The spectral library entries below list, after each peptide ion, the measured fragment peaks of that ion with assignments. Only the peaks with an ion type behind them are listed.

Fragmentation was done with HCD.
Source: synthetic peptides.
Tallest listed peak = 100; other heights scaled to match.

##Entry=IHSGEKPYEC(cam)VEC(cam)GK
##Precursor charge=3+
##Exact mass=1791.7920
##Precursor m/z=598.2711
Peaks
peak 102.054 I=7 Imm-E
peak 110.071 I=86 Imm-H
peak 129.102 I=100 y1-H2O
peak 130.086 I=9 y1-NH3
peak 133.044 I=7 Imm-C(cam)
peak 136.075 I=17 Imm-Y
peak 147.113 I=19 y1
peak 204.134 I=21 y2
peak 223.155 I=24 a2
peak 225.098 I=17 int. HS
peak 233.127 I=16 int. PY-CO
peak 240.133 I=22 int. EK-H2O
peak 251.150 I=66 b2
peak 258.144 I=8 int. EK
peak 261.123 I=16 int. PY
peak 338.176 I=7 b3
peak 364.166 I=39 y3
peak 411.162 I=10 int. HSGE
peak 475.197 I=11 y4-H2O
peak 493.212 I=17 y4
peak 550.197 I=10 int. PYEC(cam)
peak 560.578 I=12 y14+++
peak 560.908 I=20 y14+++ isotope
peak 571.230 I=8 y9++
peak 592.272 I=17 y5
peak 592.751 I=9 b10-NH3++
peak 706.321 I=7 b12-H2O++
peak 752.304 I=18 y6
peak 771.833 I=27 y13++
peak 881.350 I=21 y7
peak 1141.461 I=64 y9
Assignment confidence: secure, 99%